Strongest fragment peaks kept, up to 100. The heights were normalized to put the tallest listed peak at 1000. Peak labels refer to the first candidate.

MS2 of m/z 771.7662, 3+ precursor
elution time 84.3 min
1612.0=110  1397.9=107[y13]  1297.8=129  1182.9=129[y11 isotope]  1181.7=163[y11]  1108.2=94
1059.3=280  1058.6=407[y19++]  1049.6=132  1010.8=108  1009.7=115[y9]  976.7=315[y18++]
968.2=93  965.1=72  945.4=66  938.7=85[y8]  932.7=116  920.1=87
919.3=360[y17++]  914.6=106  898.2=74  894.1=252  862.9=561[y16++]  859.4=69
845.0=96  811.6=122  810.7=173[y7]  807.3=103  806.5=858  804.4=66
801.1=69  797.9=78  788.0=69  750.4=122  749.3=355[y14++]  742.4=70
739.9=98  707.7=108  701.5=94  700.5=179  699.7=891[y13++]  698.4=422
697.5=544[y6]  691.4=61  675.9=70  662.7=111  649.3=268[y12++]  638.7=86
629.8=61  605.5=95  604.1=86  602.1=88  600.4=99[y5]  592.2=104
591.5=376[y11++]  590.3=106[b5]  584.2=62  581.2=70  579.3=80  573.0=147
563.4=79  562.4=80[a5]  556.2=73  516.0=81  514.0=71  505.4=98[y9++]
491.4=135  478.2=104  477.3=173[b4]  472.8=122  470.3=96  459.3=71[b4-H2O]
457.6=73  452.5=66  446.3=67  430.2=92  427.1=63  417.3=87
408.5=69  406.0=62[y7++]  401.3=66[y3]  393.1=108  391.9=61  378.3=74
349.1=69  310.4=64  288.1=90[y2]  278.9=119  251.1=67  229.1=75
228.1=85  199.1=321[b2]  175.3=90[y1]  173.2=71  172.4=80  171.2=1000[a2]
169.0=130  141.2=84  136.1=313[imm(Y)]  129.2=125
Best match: VVYDLINVTN[Deamidated]GDAKLPQALIR (very high, 98%)
Chemical formula: C104H173N27O32; Intensity explained: 48%; Cleavages seen: 16 of 20; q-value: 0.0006; Source protein: Septum site-determining protein MinD (minD, A0A1S1P9K6); Neutral mass: 2312.277 Da; Order not shown by the fragments: I6-N7, G11-D12, Q17-A18

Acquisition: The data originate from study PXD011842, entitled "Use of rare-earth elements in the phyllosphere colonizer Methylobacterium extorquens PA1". Source organism: Methylorubrum extorquens PA1. Recorded for this sample: strain: PA1; material: bacterial cells. Digestion: trypsin. Precursors were fragmented using HCD; instrument: Orbitrap Fusion. Low-resolution MS/MS; allow 0.5 m/z on fragment masses.